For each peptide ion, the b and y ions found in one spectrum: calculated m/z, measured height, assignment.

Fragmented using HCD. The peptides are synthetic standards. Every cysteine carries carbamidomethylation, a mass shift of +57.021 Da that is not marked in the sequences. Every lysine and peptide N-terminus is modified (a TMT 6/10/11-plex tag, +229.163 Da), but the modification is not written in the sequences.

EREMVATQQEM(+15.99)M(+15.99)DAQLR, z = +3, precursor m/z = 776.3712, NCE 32
175.119 / 0.35 = y1, 258.161 / 0.05 = b2++
288.203 / 0.11 = y2, 322.682 / 0.10 = b3++
359.213 / 0.04 = b1, 388.202 / 0.08 = b4++
416.262 / 0.07 = y3, 437.736 / 0.12 = b5++
448.702 / 0.03 = y7++, 473.255 / 0.24 = b6++
487.299 / 0.82 = y4, 523.779 / 0.28 = b7++
577.252 / 0.03 = y9++, 587.808 / 0.58 = b8++
602.326 / 0.22 = y5, 651.837 / 0.76 = b9++
716.359 / 0.77 = b10++, 749.361 / 1.00 = y6
775.397 / 0.04 = b4, 789.876 / 0.14 = b11++
874.465 / 0.12 = b5, 896.396 / 0.09 = y7
920.907 / 0.12 = b13++, 945.503 / 0.18 = b6
956.426 / 0.07 = b14++, 1020.455 / 0.04 = b15++
1046.550 / 0.17 = b7, 1153.498 / 0.09 = y9
1174.609 / 0.19 = b8, 1302.667 / 0.05 = b9

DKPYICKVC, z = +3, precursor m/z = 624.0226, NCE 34
179.048 / 0.41 = y1, 278.117 / 0.06 = y2
345.197 / 1.00 = b1, 351.731 / 0.71 = b2++
400.258 / 0.16 = b3++, 481.789 / 0.68 = b4++
538.331 / 0.48 = b5++, 584.806 / 0.03 = y7++
618.347 / 0.45 = b6++, 635.375 / 0.19 = y3
702.455 / 0.16 = b2, 763.435 / 0.58 = y8++
795.405 / 0.43 = y4, 796.976 / 0.06 = b7++
908.490 / 0.17 = y5, 962.571 / 0.09 = b4
1071.553 / 0.06 = y6, 1075.655 / 0.07 = b5
1168.606 / 0.27 = y7

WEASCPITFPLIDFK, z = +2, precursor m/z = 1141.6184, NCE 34
376.276 / 0.26 = y1, 416.250 / 0.26 = b1
523.344 / 1.00 = y2, 545.292 / 0.50 = b2
616.329 / 0.33 = b3, 638.371 / 0.34 = y3
703.361 / 0.33 = b4, 751.455 / 0.17 = y4
863.392 / 0.62 = b5, 864.539 / 0.02 = y5
961.592 / 0.82 = y6, 1073.529 / 0.27 = b7
1108.660 / 0.24 = y7, 1174.576 / 0.26 = b8
1209.708 / 0.22 = y8, 1321.645 / 0.20 = b9
1419.845 / 0.31 = y10, 1531.782 / 0.04 = b11
1579.876 / 0.06 = y11, 1644.866 / 0.03 = b12
1666.908 / 0.06 = y12, 1737.945 / 0.05 = y13
1759.893 / 0.08 = b13, 1866.987 / 0.03 = y14

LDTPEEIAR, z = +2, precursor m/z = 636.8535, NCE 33
175.119 / 0.61 = y1, 246.156 / 0.06 = y2
343.254 / 0.26 = b1, 359.240 / 0.35 = y3
458.281 / 0.98 = b2, 488.283 / 0.30 = y4
559.329 / 0.38 = b3, 617.325 / 0.01 = y5
714.378 / 0.29 = y6, 785.424 / 0.41 = b5
815.426 / 1.00 = y7, 914.467 / 0.83 = b6
930.453 / 0.38 = y8, 1027.551 / 0.27 = b7
1098.588 / 0.25 = b8

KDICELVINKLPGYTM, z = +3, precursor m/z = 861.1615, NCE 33
150.058 / 0.02 = y1, 251.106 / 0.10 = y2
351.731 / 0.28 = b2++, 408.273 / 0.06 = b3++
414.169 / 0.01 = y3, 488.289 / 0.09 = b4++
552.810 / 0.59 = b5++, 568.244 / 0.45 = y5
587.428 / 0.02 = b1, 609.352 / 1.00 = b6++
658.886 / 0.84 = b7++, 681.328 / 0.09 = y6
702.455 / 0.05 = b2, 715.428 / 0.24 = b8++
772.450 / 0.13 = b9++, 815.539 / 0.02 = b3
951.078 / 0.50 = b10++, 1007.621 / 0.53 = b11++
1038.586 / 0.05 = y7, 1084.658 / 0.04 = b13++
1104.612 / 0.04 = b5, 1152.628 / 0.19 = y8
1166.189 / 0.03 = b14++, 1217.696 / 0.07 = b6
1265.713 / 0.16 = y9, 1316.765 / 0.05 = b7
1364.781 / 0.04 = y10

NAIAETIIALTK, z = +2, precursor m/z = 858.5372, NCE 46
344.213 / 0.87 = b1, 376.276 / 0.27 = y1
415.250 / 1.00 = b2, 477.323 / 0.23 = y2
528.334 / 0.56 = b3, 590.407 / 0.12 = y3
599.371 / 0.31 = b4, 661.445 / 0.13 = y4
728.414 / 0.35 = b5, 774.529 / 0.06 = y5
829.462 / 0.27 = b6, 887.613 / 0.01 = y6
942.546 / 0.08 = b7, 1055.630 / 0.03 = b8
1126.667 / 0.01 = b9

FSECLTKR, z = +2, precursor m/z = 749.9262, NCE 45
175.119 / 1.00 = y1, 377.239 / 0.41 = b1
453.773 / 0.05 = y5++, 464.271 / 0.23 = b2
532.377 / 0.12 = y2, 593.313 / 0.37 = b3
633.424 / 0.05 = y3, 662.870 / 0.05 = b7++
746.509 / 0.07 = y4, 753.344 / 0.48 = b4
866.428 / 0.25 = b5, 906.539 / 0.19 = y5
967.476 / 0.11 = b6, 1035.582 / 0.06 = y6
1122.614 / 0.20 = y7

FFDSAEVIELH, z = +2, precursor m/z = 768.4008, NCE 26
156.077 / 1.00 = y1, 269.161 / 0.41 = y2
377.239 / 0.04 = b1, 398.203 / 0.19 = y3
511.287 / 0.08 = y4, 524.307 / 0.02 = b2
610.356 / 0.04 = y5, 639.334 / 0.16 = b3
726.366 / 0.03 = b4, 797.403 / 0.05 = b5
897.468 / 0.07 = y8, 926.446 / 0.27 = b6
1025.514 / 0.33 = b7, 1138.598 / 0.17 = b8
1159.563 / 0.02 = y10, 1267.641 / 0.33 = b9
1380.725 / 0.27 = b10

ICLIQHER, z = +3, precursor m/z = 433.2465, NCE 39
175.119 / 0.46 = y1, 221.114 / 0.08 = y3++
304.162 / 0.16 = y2, 343.254 / 0.46 = b1
441.220 / 0.34 = y3, 503.285 / 1.00 = b2
569.279 / 0.36 = y4, 616.369 / 0.39 = b3
682.363 / 0.08 = y5, 729.453 / 0.06 = b4
857.512 / 0.02 = b5, 955.478 / 0.01 = y7

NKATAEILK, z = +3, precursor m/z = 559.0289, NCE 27
351.239 / 0.12 = b2++, 376.276 / 0.37 = y1
386.758 / 0.27 = b3++, 437.282 / 0.46 = b4++
472.800 / 0.37 = b5++, 489.360 / 0.46 = y2
537.321 / 1.00 = b6++, 593.863 / 0.78 = b7++
602.444 / 0.33 = y3, 650.405 / 0.39 = b8++
666.437 / 0.13 = y8++, 731.486 / 0.24 = y4
802.524 / 0.20 = y5, 903.571 / 0.13 = y6
974.608 / 0.08 = y7